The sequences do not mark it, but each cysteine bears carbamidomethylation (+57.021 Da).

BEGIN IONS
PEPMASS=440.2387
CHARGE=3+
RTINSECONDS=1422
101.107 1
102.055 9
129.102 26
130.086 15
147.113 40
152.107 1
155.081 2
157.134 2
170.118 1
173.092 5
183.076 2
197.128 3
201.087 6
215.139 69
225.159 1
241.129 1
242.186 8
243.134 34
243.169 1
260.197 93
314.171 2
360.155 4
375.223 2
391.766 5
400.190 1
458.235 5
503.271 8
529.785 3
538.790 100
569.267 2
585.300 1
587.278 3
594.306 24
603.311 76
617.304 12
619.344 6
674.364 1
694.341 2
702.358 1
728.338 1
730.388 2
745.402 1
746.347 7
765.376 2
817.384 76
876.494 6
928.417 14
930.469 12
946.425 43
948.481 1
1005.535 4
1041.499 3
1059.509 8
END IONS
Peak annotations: [(147.113, "y1"), (260.197, "y2"), (375.223, "y3"), (619.344, "y5"), (876.494, "y7"), (1005.535, "y8"), (503.271, "y8^2"), (538.790, "y9^2"), (603.311, "y10^2"), (243.134, "b2"), (314.171, "b3"), (1059.509, "b9"), (129.102, "y1-H2O"), (130.086, "y1-NH3"), (242.186, "y2-H2O"), (243.169, "y2-NH3"), (529.785, "y9-H2O^2"), (594.306, "y10-H2O^2"), (1041.499, "b9-H2O"), (215.139, "a2"), (173.092, "internal EA-CO"), (183.076, "internal EA-H2O"), (201.087, "internal EA"), (360.155, "internal PFD"), (458.235, "internal AQ[Deamidated]TR"), (101.107, "immonium K"), (102.055, "immonium E")]
Top candidate: LEAQ[Deamidated]TRPFDLK
Confidence: 0.99
Elemental formula: C59H95N15O19; Calculated mass: 1317.6929 Da; Precursor mass error: +1.1 ppm; Matched intensity: 74%; Source protein: Myosin-7 (MYH7, P12883); Residues: 24-34; Observed mass: 1317.694 Da; Order not shown by the fragments: T5-R6, P7-F8

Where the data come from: Sample: Homo sapiens. Digestion: trypsin. Peptides were fragmented with HCD.